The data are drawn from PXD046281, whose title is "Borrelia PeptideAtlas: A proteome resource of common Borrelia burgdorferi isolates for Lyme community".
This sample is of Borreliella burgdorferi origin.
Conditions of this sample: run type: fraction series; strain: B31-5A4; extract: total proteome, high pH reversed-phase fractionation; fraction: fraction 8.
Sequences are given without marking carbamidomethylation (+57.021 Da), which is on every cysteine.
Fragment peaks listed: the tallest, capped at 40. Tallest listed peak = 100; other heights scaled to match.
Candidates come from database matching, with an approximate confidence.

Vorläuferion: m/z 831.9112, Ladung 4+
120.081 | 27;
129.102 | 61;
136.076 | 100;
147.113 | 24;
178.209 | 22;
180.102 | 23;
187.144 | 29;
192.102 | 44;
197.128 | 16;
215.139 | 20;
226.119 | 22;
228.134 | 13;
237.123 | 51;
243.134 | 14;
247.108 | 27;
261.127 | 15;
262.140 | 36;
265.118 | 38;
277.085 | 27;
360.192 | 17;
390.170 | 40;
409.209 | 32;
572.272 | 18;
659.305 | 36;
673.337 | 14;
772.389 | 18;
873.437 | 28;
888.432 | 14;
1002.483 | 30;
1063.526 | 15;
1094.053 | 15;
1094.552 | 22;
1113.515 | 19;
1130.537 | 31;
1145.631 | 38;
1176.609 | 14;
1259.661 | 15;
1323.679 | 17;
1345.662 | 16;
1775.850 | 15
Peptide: unassigned
Neutral mass: 3323.616 Da